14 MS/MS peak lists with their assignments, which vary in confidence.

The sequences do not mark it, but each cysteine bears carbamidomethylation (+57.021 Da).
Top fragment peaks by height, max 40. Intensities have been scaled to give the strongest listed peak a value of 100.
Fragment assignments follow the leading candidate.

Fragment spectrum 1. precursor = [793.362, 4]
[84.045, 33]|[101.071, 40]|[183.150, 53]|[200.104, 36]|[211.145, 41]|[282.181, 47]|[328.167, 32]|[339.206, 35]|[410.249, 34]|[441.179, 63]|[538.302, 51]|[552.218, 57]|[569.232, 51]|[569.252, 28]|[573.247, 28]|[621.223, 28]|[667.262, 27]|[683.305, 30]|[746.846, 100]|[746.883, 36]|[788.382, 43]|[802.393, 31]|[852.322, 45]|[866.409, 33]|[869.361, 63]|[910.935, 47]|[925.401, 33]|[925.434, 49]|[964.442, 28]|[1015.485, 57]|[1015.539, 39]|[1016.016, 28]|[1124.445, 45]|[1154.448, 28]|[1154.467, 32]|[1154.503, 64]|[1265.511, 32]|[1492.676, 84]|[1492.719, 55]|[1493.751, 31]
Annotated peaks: 746.846 y14(2+), 1492.676 y14, 1154.503 y11, 441.179 b4, 869.361 b7, 1015.485 y19(2+), 569.232 b5, 538.302 internal-PIAQQ, 282.181 internal-PIA, 1124.445 b10-NH3, 852.322 b7-NH3, 101.071 imm Q, 84.045 a1, 925.401 y8, 1265.511 y12-NH3
What it could be:
1. (-17.03)-QTNNQNWGSQPIAQQPLQGGDHSGNYGYK	high
Modified residues: cyclisation to pyroglutamate on the N-terminus | Calculated monoisotopic mass: 3169.4238 Da | Bond coverage: 7 of 28

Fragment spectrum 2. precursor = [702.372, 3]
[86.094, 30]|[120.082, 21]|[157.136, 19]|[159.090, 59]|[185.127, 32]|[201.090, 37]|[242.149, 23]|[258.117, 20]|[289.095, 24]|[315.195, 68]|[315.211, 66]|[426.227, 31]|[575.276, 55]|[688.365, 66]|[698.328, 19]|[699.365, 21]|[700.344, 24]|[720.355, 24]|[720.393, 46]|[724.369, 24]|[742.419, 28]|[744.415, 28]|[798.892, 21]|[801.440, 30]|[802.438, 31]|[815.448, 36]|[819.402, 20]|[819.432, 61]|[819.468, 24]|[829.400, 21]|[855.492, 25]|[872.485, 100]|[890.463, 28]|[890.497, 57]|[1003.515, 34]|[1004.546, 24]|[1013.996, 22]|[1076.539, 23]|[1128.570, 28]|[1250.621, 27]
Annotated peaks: 315.195 y3, 819.432 y7, 159.090 imm W, 185.127 b2, 426.227 y4-NH3, 86.094 imm L/I, 890.463 y8, 742.419 b8, 1250.621 y11, 855.492 b9, 720.355 y6, 1076.539 y9, 157.136 a2
What it could be:
1. AIIQSGTALSSWAVNYQPAK	high
Modified residues: none | Calculated monoisotopic mass: 2104.0953 Da | Bond coverage: 8 of 19

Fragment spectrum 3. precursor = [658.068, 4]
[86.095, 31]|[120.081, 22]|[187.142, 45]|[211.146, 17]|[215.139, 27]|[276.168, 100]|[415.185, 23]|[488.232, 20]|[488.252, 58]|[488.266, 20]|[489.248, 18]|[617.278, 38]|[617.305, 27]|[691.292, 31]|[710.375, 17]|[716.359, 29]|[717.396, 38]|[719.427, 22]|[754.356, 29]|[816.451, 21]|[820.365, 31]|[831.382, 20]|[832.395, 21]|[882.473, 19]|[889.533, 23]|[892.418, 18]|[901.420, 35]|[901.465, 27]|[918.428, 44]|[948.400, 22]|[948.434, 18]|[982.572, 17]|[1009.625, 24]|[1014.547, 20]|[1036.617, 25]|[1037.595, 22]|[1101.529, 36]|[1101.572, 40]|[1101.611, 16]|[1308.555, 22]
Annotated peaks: 276.168 y2, 488.252 y4, 918.428 y8, 617.278 y5, 86.095 imm L/I, 716.359 y6, 1036.617 b10, 415.185 internal-PTSE, 889.533 b9, 1308.555 y11, 120.081 imm F, 831.382 y7, 948.434 b18-H2O(2+)
What it could be:
1. LGPGRPLPTFPTSECTSDVEPDTR	high
Modified residues: only the fixed ones | Calculated monoisotopic mass: 2628.2490 Da | Bond coverage: 9 of 23

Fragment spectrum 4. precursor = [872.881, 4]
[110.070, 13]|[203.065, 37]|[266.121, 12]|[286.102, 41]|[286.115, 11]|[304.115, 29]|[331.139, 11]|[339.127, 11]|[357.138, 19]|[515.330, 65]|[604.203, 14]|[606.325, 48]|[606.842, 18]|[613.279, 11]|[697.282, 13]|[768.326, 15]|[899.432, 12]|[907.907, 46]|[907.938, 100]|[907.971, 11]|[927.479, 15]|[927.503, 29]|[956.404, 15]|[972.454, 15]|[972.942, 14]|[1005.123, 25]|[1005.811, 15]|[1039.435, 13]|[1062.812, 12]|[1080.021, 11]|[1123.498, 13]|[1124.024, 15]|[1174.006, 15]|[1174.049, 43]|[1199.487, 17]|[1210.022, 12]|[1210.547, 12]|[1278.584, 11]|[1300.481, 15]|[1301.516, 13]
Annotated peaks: 907.938 y16(2+), 515.330 y4, 606.325 y10(2+), 1174.049 y21(2+), 286.102 b3-H2O, 203.065 b2, 304.115 b3, 1005.123 y29(3+), 357.138 b4-H2O, 927.479 y8, 972.454 y17(2+), 604.203 internal-PSGCSD, 1123.498 y20(2+), 110.070 imm H
What it could be:
1. SDTATGGESAGHATSSQEPSGCSDQRPAEDLNIR	high
Modified residues: only the fixed ones | Calculated monoisotopic mass: 3487.5142 Da | Bond coverage: 10 of 33

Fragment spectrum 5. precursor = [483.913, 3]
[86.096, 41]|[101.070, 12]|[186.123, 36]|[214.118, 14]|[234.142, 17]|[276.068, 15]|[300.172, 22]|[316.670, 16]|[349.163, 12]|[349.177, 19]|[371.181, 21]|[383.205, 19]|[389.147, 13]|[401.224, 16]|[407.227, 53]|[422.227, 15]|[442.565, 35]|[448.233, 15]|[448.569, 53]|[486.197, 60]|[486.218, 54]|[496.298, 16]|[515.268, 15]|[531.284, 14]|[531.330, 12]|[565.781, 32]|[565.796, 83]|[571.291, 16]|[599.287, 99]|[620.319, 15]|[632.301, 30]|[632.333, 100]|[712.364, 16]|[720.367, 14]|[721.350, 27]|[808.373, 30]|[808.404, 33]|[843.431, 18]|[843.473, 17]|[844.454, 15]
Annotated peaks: 632.333 y11(2+), 407.227 y3, 86.096 imm L/I, 808.373 y7, 721.350 y6, 300.172 b2, 383.205 b3-H2O, 496.298 b4-H2O, 401.224 b3, 712.364 b6-NH3, 101.070 imm Q
What it could be:
1. WLTIQSGEQPYK	very high
Modified residues: none | Calculated monoisotopic mass: 1448.7300 Da | Bond coverage: 6 of 11

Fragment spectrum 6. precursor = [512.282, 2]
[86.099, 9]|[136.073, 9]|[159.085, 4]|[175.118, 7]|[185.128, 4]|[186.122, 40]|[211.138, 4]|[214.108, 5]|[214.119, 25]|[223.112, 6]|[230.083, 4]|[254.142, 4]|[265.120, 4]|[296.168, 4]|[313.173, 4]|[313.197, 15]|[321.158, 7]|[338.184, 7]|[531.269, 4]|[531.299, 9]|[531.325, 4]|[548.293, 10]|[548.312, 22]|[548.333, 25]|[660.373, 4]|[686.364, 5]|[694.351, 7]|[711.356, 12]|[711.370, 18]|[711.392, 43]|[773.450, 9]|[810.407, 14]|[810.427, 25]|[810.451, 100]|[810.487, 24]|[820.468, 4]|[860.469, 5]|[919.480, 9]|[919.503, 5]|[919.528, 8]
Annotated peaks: 810.451 y6, 711.392 y5, 186.122 a2, 214.119 b2, 548.312 y4, 86.099 imm L/I, 136.073 imm Y, 531.299 y4-NH3, 175.118 y1, 321.158 y2-NH3, 694.351 y5-NH3, 338.184 y2
What it could be:
1. NVVYPLYR	very high
Modified residues: none | Calculated monoisotopic mass: 1022.5549 Da | Bond coverage: 5 of 7

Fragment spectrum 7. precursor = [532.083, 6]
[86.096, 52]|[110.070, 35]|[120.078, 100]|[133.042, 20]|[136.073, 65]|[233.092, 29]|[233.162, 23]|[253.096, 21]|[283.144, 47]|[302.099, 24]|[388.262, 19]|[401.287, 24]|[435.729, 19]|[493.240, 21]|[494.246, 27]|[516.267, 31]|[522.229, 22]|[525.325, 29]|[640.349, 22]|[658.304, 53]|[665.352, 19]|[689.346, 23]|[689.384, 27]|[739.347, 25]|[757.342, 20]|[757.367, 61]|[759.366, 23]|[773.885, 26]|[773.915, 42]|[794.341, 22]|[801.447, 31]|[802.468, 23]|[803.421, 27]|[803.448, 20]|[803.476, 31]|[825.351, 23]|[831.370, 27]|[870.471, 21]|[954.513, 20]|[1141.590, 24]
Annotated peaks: 120.078 imm F, 136.073 imm Y, 757.367 b7, 658.304 b6, 86.096 imm L/I, 110.070 imm H, 516.267 y14(3+), 525.325 y4, 773.885 y14(2+), 739.347 b7-H2O, 640.349 y5, 493.240 b9(2+), 870.471 b8, 253.096 internal-DH, 954.513 y9, 435.729 b8(2+), 388.262 y3
What it could be:
1. YQHTGAVLDCAFYDPTHAWSGGLDHQLK	high
Modified residues: only the fixed ones | Calculated monoisotopic mass: 3186.4618 Da | Bond coverage: 9 of 27

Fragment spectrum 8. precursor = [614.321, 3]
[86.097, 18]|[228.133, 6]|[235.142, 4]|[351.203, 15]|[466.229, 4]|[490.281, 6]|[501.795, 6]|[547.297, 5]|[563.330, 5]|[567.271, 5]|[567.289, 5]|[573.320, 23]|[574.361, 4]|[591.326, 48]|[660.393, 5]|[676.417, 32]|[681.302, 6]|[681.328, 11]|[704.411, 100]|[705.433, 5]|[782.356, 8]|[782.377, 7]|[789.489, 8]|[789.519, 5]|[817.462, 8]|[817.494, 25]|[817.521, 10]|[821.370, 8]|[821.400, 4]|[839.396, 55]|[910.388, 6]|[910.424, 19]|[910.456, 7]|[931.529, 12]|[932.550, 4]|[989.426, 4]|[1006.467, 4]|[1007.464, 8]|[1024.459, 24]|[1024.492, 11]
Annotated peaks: 704.411 b6, 839.396 y8, 591.326 b5, 676.417 a6, 817.494 b7, 1024.459 y10, 573.320 b5-H2O, 910.424 y9, 86.097 imm L/I, 351.203 y3, 931.529 b8, 681.328 y6, 821.370 y8-H2O, 782.377 y7, 501.795 b9(2+), 228.133 internal-LN, 490.281 b4, 563.330 a5, 567.271 y5, 1006.467 y10-H2O, 466.229 y4
What it could be:
1. RVYATILNAGTNTDGFK	very high
Modified residues: none | Calculated monoisotopic mass: 1839.9479 Da | Bond coverage: 11 of 16

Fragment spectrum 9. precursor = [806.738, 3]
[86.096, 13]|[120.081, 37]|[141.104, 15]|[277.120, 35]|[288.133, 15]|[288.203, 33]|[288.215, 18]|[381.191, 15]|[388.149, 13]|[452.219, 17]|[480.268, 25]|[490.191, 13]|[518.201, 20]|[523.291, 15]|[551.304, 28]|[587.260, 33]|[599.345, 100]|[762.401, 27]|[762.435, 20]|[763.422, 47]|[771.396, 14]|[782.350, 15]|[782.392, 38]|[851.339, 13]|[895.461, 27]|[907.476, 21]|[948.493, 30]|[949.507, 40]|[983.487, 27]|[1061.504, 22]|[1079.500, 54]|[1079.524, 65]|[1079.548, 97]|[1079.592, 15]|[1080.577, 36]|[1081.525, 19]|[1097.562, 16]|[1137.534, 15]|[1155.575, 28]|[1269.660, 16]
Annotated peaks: 1079.524 y10, 120.081 imm F, 551.304 b5, 1155.575 b11, 895.461 y8, 480.268 internal-PPWV, 1061.504 y10-H2O, 141.104 a2, 782.350 y7, 1137.534 b11-H2O, 86.096 imm L/I
What it could be:
1. APPWVPAMGFTLAPSLGCFVGSR	low

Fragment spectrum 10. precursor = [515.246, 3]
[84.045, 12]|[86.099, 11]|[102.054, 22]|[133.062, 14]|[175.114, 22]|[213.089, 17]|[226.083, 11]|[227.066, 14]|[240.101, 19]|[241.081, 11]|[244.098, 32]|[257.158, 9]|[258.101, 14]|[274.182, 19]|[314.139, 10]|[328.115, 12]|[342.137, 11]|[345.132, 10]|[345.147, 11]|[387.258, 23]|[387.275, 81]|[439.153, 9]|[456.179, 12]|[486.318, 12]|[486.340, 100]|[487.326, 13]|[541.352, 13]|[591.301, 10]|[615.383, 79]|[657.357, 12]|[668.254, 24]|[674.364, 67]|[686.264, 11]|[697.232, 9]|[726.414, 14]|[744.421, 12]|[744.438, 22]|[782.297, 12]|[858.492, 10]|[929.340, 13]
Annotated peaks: 486.340 y4, 387.275 y3, 615.383 y5, 244.098 b2, 668.254 b6-H2O, 102.054 imm E, 274.182 y2, 213.089 internal-PD, 227.066 b2-NH3, 726.414 y6-H2O, 929.340 b8, 328.115 b3-NH3, 84.045 imm E-H2O, 744.421 y6, 782.297 b7-H2O, 686.264 b6, 226.083 b2-H2O, 86.099 imm L/I, 345.147 b3, 591.301 y10-H2O(2+), 257.158 y2-NH3
What it could be:
1. DQTPDENEEVIVR	very high
Modified residues: none | Calculated monoisotopic mass: 1542.7162 Da | Bond coverage: 8 of 12

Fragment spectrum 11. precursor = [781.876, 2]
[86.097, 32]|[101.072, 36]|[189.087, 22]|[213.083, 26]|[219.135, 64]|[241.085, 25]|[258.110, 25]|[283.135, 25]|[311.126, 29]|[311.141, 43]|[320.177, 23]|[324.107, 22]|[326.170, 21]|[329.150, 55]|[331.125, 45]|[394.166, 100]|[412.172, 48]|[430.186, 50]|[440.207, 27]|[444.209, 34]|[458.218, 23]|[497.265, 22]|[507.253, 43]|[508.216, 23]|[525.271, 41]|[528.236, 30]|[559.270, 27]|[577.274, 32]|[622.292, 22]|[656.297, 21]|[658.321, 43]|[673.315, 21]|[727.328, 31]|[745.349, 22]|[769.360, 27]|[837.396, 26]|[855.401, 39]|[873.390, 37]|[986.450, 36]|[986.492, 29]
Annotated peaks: 219.135 y2, 329.150 b3, 430.186 b4, 331.125 internal-DSQ, 311.141 b3-H2O, 525.271 b5-H2O, 855.401 b8-H2O, 873.390 b8, 101.072 imm Q, 444.209 internal-LDSQ, 86.097 imm L/I, 577.274 y5, 727.328 b7-H2O, 986.492 b9, 559.270 y5-H2O, 320.177 y3, 745.349 b7
What it could be:
1. EAQTLDSQIQETSI	very high
Modified residues: none | Calculated monoisotopic mass: 1561.7471 Da | Bond coverage: 7 of 13

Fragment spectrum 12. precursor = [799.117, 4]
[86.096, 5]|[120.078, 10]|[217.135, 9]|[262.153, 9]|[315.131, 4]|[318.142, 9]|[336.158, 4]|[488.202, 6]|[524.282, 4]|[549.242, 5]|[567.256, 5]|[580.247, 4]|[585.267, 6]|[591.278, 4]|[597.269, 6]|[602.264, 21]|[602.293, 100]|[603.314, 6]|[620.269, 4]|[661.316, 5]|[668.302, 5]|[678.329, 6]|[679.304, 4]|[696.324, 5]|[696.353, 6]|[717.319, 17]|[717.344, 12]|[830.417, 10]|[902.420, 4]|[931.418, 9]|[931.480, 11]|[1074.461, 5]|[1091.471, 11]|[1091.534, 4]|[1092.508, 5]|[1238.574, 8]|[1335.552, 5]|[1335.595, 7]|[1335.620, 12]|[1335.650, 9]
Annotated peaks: 602.293 y5, 717.319 y6, 1091.471 y9, 830.417 y7, 120.078 imm F, 318.142 b3-H2O, 262.153 y2, 1335.595 y11, 678.329 b6-H2O, 585.267 y5-NH3, 488.202 y4-NH3, 597.269 b5, 668.302 y11(2+), 86.096 imm L/I, 696.324 b6, 1074.461 y9-NH3, 315.131 internal-AEN, 580.247 b5-NH3, 336.158 b3, 679.304 b6-NH3
What it could be:
1. STFFNVLTNSQASAENFPFCTIDPNESR	high
Modified residues: only the fixed ones | Calculated monoisotopic mass: 3192.4458 Da | Bond coverage: 9 of 27

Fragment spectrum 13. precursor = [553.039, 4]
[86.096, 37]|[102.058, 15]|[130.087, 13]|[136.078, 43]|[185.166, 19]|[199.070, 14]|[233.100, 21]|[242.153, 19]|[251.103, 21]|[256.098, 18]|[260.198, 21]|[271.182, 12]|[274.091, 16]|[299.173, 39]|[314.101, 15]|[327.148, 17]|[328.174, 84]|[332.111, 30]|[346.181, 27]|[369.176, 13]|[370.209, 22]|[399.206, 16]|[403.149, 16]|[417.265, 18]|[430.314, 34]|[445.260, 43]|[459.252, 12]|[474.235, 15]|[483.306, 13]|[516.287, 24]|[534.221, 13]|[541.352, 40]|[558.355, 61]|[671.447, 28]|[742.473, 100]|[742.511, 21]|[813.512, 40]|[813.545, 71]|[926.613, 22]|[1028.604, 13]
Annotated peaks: 742.473 y7, 328.174 b3-H2O, 558.355 y5, 136.078 imm Y, 813.512 y8, 299.173 internal-IQG, 86.096 imm L/I, 332.111 internal-SED, 671.447 y6, 346.181 b3, 516.287 b5, 926.613 y9, 370.209 internal-AIQG, 260.198 y2, 233.100 b2, 242.153 internal-IQ, 403.149 internal-ASED, 314.101 internal-SED-H2O, 130.087 y1-NH3
What it could be:
1. MTLVASEDYGDTLAAIQGLLK	high
Modified residues: none | Calculated monoisotopic mass: 2208.1348 Da | Bond coverage: 9 of 20

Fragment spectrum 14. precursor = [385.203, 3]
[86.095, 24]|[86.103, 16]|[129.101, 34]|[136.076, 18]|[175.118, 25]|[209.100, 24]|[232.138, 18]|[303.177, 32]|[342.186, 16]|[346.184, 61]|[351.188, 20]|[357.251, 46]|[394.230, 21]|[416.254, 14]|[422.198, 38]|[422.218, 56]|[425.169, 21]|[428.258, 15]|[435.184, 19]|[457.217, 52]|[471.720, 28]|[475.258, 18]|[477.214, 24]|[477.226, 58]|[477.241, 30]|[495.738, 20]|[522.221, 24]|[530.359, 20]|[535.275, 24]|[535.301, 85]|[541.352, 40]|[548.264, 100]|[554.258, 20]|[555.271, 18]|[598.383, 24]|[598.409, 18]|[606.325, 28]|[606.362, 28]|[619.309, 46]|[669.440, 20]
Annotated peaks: 548.264 y5, 535.301 b6, 346.184 y3, 477.226 y4, 422.218 b5, 619.309 y6, 606.325 b7, 175.118 y1, 86.095 imm L/I, 209.100 b2, 232.138 y2
What it could be:
1. HAAAALAAMNGR	very high
Modified residues: none | Calculated monoisotopic mass: 1152.5822 Da | Bond coverage: 8 of 11

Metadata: Biological source: Homo sapiens. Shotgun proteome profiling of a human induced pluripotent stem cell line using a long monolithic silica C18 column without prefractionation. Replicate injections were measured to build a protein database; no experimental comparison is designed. Digestion was done with trypsin. Mass spectrometer used: TripleTOF 5600.